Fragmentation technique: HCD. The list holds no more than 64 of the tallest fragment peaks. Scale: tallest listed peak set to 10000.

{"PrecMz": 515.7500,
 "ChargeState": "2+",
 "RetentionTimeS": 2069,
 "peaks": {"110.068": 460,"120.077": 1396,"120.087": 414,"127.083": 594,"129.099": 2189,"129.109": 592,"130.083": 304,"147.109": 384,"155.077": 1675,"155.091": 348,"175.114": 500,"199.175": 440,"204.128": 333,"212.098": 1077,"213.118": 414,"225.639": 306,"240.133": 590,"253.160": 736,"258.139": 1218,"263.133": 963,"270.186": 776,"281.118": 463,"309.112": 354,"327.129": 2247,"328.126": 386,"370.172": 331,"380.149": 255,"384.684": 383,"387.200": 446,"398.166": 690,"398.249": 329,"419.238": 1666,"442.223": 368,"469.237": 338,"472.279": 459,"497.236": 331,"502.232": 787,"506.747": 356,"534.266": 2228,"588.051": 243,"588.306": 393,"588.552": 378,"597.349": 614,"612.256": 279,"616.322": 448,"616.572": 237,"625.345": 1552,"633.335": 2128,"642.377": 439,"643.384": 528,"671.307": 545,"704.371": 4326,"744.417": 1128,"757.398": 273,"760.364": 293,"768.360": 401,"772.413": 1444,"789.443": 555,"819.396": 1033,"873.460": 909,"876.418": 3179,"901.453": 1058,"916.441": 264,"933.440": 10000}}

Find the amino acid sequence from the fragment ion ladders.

At charge 2+, a precursor m/z of 515.7500 gives a neutral mass of 1029.485 Da.

y series | from C-terminus | start H2O + H+ (19.018):
y ion 419.238: +400.220 = a gap, left open
y ion 534.266: +115.028 = D
y ion 633.335: +99.069 = V
y ion 704.371: +71.036 = A
y ion 819.396: +115.025 = D
y ion 876.418: +57.022 = G
y ion 933.440: +57.022 = G
Subtract the last y ion from the whole peptide (MH+): 97.05 = P

Take a proton (1.007) as the start and read the b series from the N-terminus:
b ion 327.129: +326.122 = perhaps Y + Y
b ion 398.166: +71.037 = A
b ion 497.236: +99.070 = V
b ion 612.256: +115.020 = D
b ion 768.360: +156.104 = R
From the last b ion to the whole peptide (MH+ - H2O): 244.12 = tentatively F + P, or L/I + M, order unknown

From these steps alone: PGGDAVDR<244.12>.

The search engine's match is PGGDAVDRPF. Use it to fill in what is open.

- PF: calculated 244.121, observed 244.12
The whole peptide comes to 1029.488 Da, against 1029.485 measured.

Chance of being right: 99%
Identified fragments: 327.129 [b(4)] | 370.172 [a(5)] | 384.684 [b(8)^2+] | 398.166 [b(5)] | 419.238 [y(3)] | 469.237 [a(6)] | 497.236 [b(6)] | 506.747 [p-H2O^2+] | 534.266 [y(4)] | 612.256 [b(7)] | 633.335 [y(5)] | 704.371 [y(6)] | 768.360 [b(8)] | 819.396 [y(7)] | 876.418 [y(8)] | 933.440 [y(9)]